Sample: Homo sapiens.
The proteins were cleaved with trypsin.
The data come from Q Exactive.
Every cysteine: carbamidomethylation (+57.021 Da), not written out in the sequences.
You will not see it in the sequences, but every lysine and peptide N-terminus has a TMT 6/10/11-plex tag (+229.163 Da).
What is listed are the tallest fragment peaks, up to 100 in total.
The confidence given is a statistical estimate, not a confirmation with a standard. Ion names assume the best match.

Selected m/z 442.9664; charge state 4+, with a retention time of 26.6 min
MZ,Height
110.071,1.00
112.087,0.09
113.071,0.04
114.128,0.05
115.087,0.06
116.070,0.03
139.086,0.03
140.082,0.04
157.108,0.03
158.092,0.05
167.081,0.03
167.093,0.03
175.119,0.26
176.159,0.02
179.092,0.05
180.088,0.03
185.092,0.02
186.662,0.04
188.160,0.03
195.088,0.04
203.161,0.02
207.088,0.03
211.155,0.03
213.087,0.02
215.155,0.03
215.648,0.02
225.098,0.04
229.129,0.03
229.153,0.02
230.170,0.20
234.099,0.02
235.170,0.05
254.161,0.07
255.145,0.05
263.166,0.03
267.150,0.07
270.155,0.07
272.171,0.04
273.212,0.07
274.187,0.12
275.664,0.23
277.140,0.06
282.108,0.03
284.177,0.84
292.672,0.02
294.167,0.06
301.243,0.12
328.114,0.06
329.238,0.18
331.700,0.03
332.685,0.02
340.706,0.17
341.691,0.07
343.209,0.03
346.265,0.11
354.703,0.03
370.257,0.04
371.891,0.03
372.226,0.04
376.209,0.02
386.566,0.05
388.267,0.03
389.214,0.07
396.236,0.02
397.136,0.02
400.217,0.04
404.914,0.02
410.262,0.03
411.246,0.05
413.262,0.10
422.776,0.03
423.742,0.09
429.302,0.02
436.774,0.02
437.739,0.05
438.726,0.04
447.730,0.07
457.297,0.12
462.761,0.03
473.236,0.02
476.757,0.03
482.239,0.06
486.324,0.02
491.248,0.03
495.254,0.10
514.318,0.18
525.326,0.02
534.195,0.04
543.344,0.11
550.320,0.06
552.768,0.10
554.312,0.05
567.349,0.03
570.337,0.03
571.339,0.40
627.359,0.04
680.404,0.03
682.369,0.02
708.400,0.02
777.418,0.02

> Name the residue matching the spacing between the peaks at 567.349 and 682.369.
Gap of 115.020 observed, consistent with residue mass 115.027 for aspartate (D).

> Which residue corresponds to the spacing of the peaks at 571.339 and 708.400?
The residue matching the gap of 137.061 is histidine (H), residue mass 137.059.

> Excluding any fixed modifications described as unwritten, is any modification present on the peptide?
Yes, report phosphorylation on S6.

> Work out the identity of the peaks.
- 175.119: y1
- 274.187: y2
- 215.648: y3++
- 567.349: y4
- 284.177: y4++
- 682.369: y5
- 341.691: y5++
- 447.730: y7++
- 329.238: b1
- 457.297: b2
- 514.318: b3
- 571.339: b4
- 708.400: b5
- 354.703: b5++
- 157.108: y1-H2O
- 158.092: y1-NH3
- 413.262: y3-NH3
- 550.320: y4-NH3
- 275.664: y4-NH3++
- 332.685: y5-H2O++
- 438.726: y7-H2O++
- 482.239: y8-H3PO4++
- 554.312: b4-NH3
- 777.418: b6-H3PO4
- 389.214: b6-H3PO4++
- 437.739: b7-H3PO4++
- 495.254: b8-H3PO4++
- 552.768: b9-H3PO4++
- 301.243: a1
- 429.302: a2
- 486.324: a3
- 543.344: a4
- 680.404: a5
- 167.093: GH-CO internal
- 185.092: PD-CO internal
- 195.088: GH internal
- 213.087: PD internal
- 294.167: HR internal
- 328.114: PDD internal
- 110.071: Imm-H
- 112.087: Imm-R-NH3
- 230.170: cleaved tag

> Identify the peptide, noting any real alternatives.
VQGGHS[Phospho]PDDHRVR - very high, 99%

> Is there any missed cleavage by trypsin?
1 altogether: after R11.